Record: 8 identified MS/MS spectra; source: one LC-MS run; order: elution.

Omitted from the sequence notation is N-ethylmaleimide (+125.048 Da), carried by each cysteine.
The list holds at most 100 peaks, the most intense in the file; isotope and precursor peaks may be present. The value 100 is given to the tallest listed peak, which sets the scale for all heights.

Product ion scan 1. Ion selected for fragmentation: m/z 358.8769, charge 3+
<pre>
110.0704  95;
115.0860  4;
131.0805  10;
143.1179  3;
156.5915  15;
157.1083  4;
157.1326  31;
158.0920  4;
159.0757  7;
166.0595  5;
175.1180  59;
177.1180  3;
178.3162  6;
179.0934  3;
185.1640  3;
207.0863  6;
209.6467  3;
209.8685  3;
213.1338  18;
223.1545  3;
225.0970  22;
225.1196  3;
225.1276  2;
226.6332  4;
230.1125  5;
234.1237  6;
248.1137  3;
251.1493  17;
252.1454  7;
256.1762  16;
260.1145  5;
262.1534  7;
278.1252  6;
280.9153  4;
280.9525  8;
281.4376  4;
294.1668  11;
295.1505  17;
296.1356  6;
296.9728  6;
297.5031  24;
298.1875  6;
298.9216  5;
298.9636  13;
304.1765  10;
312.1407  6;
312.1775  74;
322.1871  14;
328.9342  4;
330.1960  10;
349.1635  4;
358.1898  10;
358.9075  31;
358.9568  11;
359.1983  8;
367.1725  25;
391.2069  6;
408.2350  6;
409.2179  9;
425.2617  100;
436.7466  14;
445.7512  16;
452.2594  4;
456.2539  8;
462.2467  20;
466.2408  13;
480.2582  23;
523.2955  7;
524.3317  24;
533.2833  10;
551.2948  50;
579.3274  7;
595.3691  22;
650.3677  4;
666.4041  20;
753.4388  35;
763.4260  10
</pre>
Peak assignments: 175.1180 (y1), 312.1775 (y2), 156.5915 (y2^2), 425.2617 (y3), 213.1338 (y3^2), 524.3317 (y4), 595.3691 (y5), 298.1875 (y5^2), 666.4041 (y6), 753.4388 (y7), 445.7512 (y8^2), 297.5031 (y8^3), 322.1871 (b3), 409.2179 (b4), 480.2582 (b5), 551.2948 (b6), 650.3677 (b7), 157.1083 (y1-18), 158.0920 (y1-17), 294.1668 (y2-18), 295.1505 (y2-17), 408.2350 (y3-17), 436.7466 (y8-18^2), 304.1765 (b3-18), 391.2069 (b4-18), 462.2467 (b5-18), 533.2833 (b6-18), 157.1326 (a2), 452.2594 (a5), 523.2955 (a6), 131.0805 (internal SA-28), 159.0757 (internal SA), 207.0863 (internal HS-18), 223.1545 (internal LH-28), 225.0970 (internal HS), 230.1125 (internal SAA), 251.1493 (internal LH), 278.1252 (internal HSA-18), 296.1356 (internal HSA), 367.1725 (internal HSAA), 110.0704 (H immonium)
Possible identities:
* ALHSAAVLHR [confident]
PTMs: none
Precursor error: -0.5 ppm
Matched intensity: 78%
Bond coverage: 8 of 9
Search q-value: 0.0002
Neutral mass: 1073.609 Da
Order taken from the database: A1-L2

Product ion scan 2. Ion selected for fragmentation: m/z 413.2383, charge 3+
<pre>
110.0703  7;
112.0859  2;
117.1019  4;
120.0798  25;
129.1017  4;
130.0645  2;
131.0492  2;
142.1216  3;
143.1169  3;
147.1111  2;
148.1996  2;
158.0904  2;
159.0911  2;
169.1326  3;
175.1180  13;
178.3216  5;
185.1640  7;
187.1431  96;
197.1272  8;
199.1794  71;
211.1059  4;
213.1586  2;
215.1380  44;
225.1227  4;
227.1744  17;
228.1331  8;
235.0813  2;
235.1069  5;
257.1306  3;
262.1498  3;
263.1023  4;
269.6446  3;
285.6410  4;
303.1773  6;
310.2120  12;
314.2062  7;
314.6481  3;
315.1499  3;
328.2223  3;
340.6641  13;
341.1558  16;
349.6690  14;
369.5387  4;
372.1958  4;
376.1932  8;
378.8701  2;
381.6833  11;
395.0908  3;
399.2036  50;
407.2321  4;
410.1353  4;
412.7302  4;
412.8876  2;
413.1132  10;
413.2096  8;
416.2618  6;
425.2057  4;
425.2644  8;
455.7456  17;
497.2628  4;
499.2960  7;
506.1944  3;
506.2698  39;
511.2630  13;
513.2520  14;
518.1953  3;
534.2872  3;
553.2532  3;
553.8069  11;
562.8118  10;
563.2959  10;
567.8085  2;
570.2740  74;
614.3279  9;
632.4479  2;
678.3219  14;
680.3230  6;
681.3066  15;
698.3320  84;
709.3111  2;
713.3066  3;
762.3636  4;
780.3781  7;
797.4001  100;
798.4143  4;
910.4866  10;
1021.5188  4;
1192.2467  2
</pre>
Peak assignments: 175.1180 (y1), 262.1498 (y2), 376.1932 (y3), 513.2520 (y4), 257.1306 (y4^2), 570.2740 (y5), 285.6410 (y5^2), 698.3320 (y6), 349.6690 (y6^2), 797.4001 (y7), 399.2036 (y7^2), 910.4866 (y8), 455.7456 (y8^2), 506.2698 (y9^2), 562.8118 (y10^2), 227.1744 (b2), 328.2223 (b3), 158.0904 (y1-17), 680.3230 (y6-18), 681.3066 (y6-17), 340.6641 (y6-18^2), 341.1558 (y6-17^2), 780.3781 (y7-17), 497.2628 (y9-18^2), 553.8069 (y10-18^2), 310.2120 (b3-18), 199.1794 (a2), 407.2321 (prec-18^3), 185.1640 (internal IV-28), 187.1431 (internal LT-28), 197.1272 (internal LT-18), 213.1586 (internal IV), 215.1380 (internal LT), 228.1331 (internal VQ), 314.2062 (internal TIV), 110.0703 (H immonium), 112.0859 (R-17 immonium)
Possible identities:
* ILTIVQGHNSR [confident]
PTMs: none
Precursor error: -0.6 ppm
Matched intensity: 77%
Bond coverage: 10 of 10
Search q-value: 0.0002
Neutral mass: 1236.693 Da
Order taken from the database: none

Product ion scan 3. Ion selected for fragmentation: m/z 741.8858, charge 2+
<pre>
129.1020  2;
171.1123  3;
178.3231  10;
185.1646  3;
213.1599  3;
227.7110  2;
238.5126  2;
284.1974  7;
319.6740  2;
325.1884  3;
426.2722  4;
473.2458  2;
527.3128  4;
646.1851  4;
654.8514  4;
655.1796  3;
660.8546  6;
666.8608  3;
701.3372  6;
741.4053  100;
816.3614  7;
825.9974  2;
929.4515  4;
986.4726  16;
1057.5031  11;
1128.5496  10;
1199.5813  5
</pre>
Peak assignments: 473.2458 (y4), 701.3372 (y7), 816.3614 (y8), 929.4515 (y9), 986.4726 (y10), 1057.5031 (y11), 1128.5496 (y12), 1199.5813 (y13), 171.1123 (b2), 284.1974 (b3), 426.2722 (b5), 185.1646 (internal VL-28), 213.1599 (internal VL)
Possible identities:
* AVLAAAGLDGGNSPNR [confident]
PTMs: none
Precursor error: -1.1 ppm
Matched intensity: 36%
Bond coverage: 9 of 15
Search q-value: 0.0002
Neutral mass: 1481.757 Da
Order taken from the database: A1-V2, G10-N12, S13-R16

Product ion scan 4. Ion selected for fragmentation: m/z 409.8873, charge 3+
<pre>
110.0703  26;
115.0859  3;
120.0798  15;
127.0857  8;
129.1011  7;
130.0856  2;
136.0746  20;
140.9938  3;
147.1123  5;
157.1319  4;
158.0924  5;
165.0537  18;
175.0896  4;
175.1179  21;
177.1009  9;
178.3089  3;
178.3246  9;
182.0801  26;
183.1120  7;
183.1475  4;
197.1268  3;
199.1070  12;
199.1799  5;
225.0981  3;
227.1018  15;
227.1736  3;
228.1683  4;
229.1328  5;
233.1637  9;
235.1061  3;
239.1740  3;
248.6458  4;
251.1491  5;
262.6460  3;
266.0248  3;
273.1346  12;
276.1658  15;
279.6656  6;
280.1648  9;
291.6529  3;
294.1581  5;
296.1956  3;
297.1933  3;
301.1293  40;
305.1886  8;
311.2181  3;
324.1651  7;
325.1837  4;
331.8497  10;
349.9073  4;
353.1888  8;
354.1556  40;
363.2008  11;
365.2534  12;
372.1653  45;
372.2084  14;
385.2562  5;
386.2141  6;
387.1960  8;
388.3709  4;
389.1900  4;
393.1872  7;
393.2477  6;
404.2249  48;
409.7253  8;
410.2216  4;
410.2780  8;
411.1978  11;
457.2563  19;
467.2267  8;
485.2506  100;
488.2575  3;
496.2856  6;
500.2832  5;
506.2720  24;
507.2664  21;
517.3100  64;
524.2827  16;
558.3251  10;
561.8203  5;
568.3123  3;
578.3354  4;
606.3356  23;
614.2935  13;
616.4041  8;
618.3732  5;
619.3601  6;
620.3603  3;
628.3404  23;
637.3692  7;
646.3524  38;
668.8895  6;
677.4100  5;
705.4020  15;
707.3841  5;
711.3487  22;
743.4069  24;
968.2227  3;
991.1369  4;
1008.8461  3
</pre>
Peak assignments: 175.1179 (y1), 276.1658 (y2), 404.2249 (y3), 517.3100 (y4), 646.3524 (y5), 743.4069 (y6), 372.2084 (y6^2), 301.1293 (b2), 372.1653 (b3), 485.2506 (b4), 291.6529 (b5^2), 711.3487 (b6), 158.0924 (y1-17), 386.2141 (y3-18), 387.1960 (y3-17), 500.2832 (y4-17), 628.3404 (y5-18), 363.2008 (y6-18^2), 354.1556 (b3-18), 273.1346 (a2), 457.2563 (a4), 199.1070 (internal PE-28), 227.1018 (internal PE), 235.1061 (internal YA), 110.0703 (H immonium), 136.0746 (Y immonium)
Possible identities:
* HYAIPELQTR [confident]
PTMs: none
Precursor error: -0.6 ppm
Matched intensity: 55%
Bond coverage: 8 of 9
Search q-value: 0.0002
Neutral mass: 1226.640 Da
Order taken from the database: H1-Y2

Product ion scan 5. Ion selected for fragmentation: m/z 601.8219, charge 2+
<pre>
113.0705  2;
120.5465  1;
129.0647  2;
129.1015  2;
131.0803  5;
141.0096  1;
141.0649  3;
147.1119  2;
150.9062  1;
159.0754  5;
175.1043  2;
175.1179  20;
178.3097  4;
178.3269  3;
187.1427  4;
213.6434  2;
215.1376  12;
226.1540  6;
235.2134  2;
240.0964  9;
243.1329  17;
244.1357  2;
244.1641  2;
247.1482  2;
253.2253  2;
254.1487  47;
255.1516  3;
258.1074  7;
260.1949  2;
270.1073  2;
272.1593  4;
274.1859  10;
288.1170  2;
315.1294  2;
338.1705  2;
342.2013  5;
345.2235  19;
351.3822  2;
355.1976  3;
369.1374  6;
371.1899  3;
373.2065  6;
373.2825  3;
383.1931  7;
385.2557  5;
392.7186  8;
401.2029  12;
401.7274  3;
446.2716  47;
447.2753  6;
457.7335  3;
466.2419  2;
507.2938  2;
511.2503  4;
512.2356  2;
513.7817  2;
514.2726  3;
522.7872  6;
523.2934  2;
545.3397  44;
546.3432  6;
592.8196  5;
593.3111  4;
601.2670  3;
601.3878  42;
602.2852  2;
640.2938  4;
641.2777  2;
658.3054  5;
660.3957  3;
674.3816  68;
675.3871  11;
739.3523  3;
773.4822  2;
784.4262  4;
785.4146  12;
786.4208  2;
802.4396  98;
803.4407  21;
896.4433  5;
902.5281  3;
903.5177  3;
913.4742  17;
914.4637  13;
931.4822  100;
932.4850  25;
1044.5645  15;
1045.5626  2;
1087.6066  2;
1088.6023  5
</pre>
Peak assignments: 175.1179 (y1), 274.1859 (y2), 345.2235 (y3), 446.2716 (y4), 545.3397 (y5), 674.3816 (y6), 802.4396 (y7), 401.7274 (y7^2), 931.4822 (y8), 466.2419 (y8^2), 1044.5645 (y9), 522.7872 (y9^2), 159.0754 (b2), 272.1593 (b3), 401.2029 (b4), 658.3054 (b6), 784.4262 (y7-18), 785.4146 (y7-17), 392.7186 (y7-18^2), 913.4742 (y8-18), 914.4637 (y8-17), 457.7335 (y8-17^2), 513.7817 (y9-18^2), 514.2726 (y9-17^2), 141.0649 (b2-18), 254.1487 (b3-18), 383.1931 (b4-18), 511.2503 (b5-18), 512.2356 (b5-17), 640.2938 (b6-18), 641.2777 (b6-17), 739.3523 (b7-18), 131.0803 (a2), 244.1641 (a3), 373.2065 (a4), 592.8196 (prec-18^2), 593.3111 (prec-17^2), 187.1427 (internal TI-28), 215.1376 (internal TI), 240.0964 (internal EQ-18), 243.1329 (internal IE), 258.1074 (internal EQ), 371.1899 (internal IEQ), 244.1357 (internal IE 13C), 255.1516 (b3-18 13C), 447.2753 (y4 13C), 523.2934 (y9^2 13C), 546.3432 (y5 13C), 675.3871 (y6 13C), 786.4208 (y7-17 13C), 803.4407 (y7 13C), 932.4850 (y8 13C), 1045.5626 (y9 13C)
Possible identities:
* GTIEQEVTAVR [confident]
PTMs: none
Precursor error: -0.8 ppm
Matched intensity: 84%
Bond coverage: 9 of 10
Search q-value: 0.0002
Neutral mass: 1201.629 Da
Order taken from the database: G1-T2

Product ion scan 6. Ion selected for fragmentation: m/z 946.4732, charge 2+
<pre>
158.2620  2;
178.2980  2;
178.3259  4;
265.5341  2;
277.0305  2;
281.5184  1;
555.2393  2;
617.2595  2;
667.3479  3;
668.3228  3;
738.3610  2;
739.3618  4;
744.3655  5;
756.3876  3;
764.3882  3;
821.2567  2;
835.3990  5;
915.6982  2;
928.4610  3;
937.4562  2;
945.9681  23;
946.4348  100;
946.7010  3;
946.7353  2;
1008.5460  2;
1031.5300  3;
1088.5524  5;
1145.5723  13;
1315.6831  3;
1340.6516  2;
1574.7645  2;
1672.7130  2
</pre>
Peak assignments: 835.3990 (y9), 1031.5300 (y11), 1088.5524 (y12), 1145.5723 (y13), 1315.6831 (y15), 617.2595 (b6-17), 937.4562 (prec-18^2)
Possible identities:
* LYGENGLGGPVASSSASPTK [probable]
PTMs: none
Precursor error: -0.3 ppm
Matched intensity: 15%
Bond coverage: 5 of 19
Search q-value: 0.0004
Neutral mass: 1890.932 Da
Order taken from the database: L1-N5, G6-L7, P10-V11, A12-K20

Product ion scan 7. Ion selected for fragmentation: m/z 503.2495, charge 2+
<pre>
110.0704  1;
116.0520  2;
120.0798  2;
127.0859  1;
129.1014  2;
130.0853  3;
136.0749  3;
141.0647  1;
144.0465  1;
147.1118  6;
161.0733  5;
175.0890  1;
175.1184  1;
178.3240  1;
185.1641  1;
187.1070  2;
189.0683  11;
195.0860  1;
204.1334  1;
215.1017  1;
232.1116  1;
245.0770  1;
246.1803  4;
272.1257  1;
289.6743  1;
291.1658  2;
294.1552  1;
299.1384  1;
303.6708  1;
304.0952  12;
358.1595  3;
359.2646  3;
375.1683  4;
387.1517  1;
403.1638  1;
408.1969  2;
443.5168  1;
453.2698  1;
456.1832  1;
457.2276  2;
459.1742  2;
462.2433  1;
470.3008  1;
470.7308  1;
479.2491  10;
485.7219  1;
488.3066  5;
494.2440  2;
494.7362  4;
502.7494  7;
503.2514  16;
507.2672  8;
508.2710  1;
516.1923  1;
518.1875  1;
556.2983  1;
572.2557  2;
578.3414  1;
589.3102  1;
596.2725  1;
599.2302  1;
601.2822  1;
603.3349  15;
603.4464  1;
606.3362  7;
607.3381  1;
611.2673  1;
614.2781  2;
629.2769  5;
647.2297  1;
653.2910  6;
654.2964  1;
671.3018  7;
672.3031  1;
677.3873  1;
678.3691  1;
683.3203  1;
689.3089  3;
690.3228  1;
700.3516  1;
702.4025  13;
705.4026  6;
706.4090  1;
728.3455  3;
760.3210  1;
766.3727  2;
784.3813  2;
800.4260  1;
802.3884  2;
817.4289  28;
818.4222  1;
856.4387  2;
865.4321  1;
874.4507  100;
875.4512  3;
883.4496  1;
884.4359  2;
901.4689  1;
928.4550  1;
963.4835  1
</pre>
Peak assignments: 147.1118 (y1), 246.1803 (y2), 359.2646 (y3), 488.3066 (y4), 603.3349 (y5), 702.4025 (y6), 817.4289 (y7), 874.4507 (y8), 189.0683 (b2), 304.0952 (b3), 403.1638 (b4), 518.1875 (b5), 647.2297 (b6), 760.3210 (b7), 129.1014 (y1-18), 130.0853 (y1-17), 470.3008 (y4-18), 856.4387 (y8-18), 161.0733 (a2), 375.1683 (a4), 494.2440 (prec-18^2), 494.7362 (prec-17^2), 503.2514 (prec^2), 187.1070 (internal DV-28), 215.1017 (internal DV), 245.0770 (internal DE), 272.1257 (internal GDV), 358.1595 (internal DEL), 387.1517 (internal GDVD), 457.2276 (internal VDEL), 459.1742 (internal DVDE), 875.4512 (y8 13C)
Possible identities:
* MGDVDELVK [confident]
PTMs: none
Precursor error: -0.4 ppm
Matched intensity: 67%
Bond coverage: 8 of 8
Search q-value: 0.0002
Neutral mass: 1004.484 Da
Order taken from the database: none

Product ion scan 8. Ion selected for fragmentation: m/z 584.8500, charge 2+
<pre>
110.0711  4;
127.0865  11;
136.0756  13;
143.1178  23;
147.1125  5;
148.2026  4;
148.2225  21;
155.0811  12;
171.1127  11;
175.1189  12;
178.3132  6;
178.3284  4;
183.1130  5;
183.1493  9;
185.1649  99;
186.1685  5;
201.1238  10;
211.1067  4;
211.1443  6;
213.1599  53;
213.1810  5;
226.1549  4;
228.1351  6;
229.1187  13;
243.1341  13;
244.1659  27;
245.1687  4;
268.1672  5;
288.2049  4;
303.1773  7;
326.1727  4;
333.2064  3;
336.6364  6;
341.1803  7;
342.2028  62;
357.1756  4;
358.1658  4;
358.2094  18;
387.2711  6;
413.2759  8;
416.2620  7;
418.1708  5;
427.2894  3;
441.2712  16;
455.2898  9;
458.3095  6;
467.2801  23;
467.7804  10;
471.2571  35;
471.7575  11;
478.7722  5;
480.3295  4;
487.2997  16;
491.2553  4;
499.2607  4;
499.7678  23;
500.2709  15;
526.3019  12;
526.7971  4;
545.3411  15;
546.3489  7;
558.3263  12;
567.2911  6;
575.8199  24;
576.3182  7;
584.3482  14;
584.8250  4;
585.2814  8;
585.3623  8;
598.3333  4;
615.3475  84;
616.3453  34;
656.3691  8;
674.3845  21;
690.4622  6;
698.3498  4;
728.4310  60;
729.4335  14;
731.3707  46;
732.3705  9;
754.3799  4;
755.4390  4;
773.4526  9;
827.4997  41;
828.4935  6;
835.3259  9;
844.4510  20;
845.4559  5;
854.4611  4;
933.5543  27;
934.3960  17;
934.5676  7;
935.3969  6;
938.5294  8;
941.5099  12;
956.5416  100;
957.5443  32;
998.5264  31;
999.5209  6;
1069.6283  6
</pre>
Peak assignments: 147.1125 (y1), 244.1659 (y2), 358.2094 (y3), 558.3263 (y5), 615.3475 (y6), 728.4310 (y7), 827.4997 (y8), 956.5416 (y9), 478.7722 (y9^2), 1069.6283 (y10), 213.1599 (b2), 342.2028 (b3), 441.2712 (b4), 226.1549 (y2-18), 341.1803 (y3-17), 938.5294 (y9-18), 185.1649 (a2), 413.2759 (a4), 183.1130 (internal SI-18), 201.1238 (internal SI), 211.1067 (internal EV-18), 229.1187 (internal EV), 243.1341 (internal IE), 455.2898 (internal IEVL), 186.1685 (a2 13C), 245.1687 (y2 13C), 729.4335 (y7 13C), 957.5443 (y9 13C)
Possible identities:
* VIEVLGSINPK [confident]
PTMs: none
Precursor error: -0.7 ppm
Matched intensity: 49%
Bond coverage: 9 of 10
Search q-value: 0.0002
Neutral mass: 1167.685 Da
Order taken from the database: S7-I8
Probably co-isolated: GLGPLDEALQR (2+), giving 171.1127 (b2), 175.1189 (y1), 228.1351 (b3), 303.1773 (y2), 416.2620 (y3), 487.2997 (y4), 616.3453 (y5), 731.3707 (y6), 844.4510 (y7), 941.5099 (y8), 998.5264 (y9)

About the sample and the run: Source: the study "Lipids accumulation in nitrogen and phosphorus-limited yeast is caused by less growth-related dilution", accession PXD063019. Species listed for the study: Yarrowia lipolytica and Rhodotorula toruloides. Experimental condition: strain: IFO0880; material: cells; method: label-free data-dependent acquisition, Orbitrap Fusion Lumos. Protease for the digest: trypsin. The spectra were recorded with HCD fragmentation.